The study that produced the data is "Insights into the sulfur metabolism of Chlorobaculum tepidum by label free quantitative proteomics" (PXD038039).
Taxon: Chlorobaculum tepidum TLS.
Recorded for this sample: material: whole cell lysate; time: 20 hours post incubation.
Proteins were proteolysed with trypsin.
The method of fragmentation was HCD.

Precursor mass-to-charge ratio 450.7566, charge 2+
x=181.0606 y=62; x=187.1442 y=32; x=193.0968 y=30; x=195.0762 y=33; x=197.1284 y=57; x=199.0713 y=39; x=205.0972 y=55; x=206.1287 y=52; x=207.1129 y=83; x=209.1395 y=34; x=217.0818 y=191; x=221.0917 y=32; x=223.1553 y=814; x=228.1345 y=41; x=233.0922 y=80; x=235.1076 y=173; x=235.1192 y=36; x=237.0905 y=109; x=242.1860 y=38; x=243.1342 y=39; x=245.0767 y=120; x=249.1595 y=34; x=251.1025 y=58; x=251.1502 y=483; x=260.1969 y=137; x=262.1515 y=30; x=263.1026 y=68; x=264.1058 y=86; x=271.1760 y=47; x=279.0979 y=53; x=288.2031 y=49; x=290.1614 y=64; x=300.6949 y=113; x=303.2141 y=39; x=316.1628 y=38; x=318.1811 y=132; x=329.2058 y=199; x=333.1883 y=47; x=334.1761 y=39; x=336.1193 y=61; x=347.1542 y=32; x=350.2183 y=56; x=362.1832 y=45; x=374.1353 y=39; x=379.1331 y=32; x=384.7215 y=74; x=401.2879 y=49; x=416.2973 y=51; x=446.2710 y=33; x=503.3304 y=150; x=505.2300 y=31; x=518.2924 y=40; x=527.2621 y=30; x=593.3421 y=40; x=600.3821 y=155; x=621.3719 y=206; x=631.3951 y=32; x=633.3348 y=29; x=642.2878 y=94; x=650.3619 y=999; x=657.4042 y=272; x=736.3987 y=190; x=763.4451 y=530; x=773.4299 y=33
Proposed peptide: HLGFLASR (confidence 0.99)
Chemical formula: C41H65N13O10
Monoisotopic mass: 899.4977 Da
Bond coverage: 6 of 7
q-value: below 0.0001
Precursor neutral mass: 899.499 Da
Residues whose order the peaks leave open: S7-R8
Fragment matches: 205.0972 internal-GF; 223.1553 a2; 251.1502 b2; 262.1515 y2; 290.1614 b3-H2O; 316.1628 y3-NH3; 318.1811 internal-LGF; 333.1883 y3; 446.2710 y4; 593.3421 y5; 633.3348 y6-NH3; 650.3619 y6; 763.4451 y7
Probably mixed in: YDGYLLR (2+, m/z 450.23): 279.0979 b2; 288.2031 y2; 336.1193 b3; 401.2879 y3; 621.3719 y5; 736.3987 y6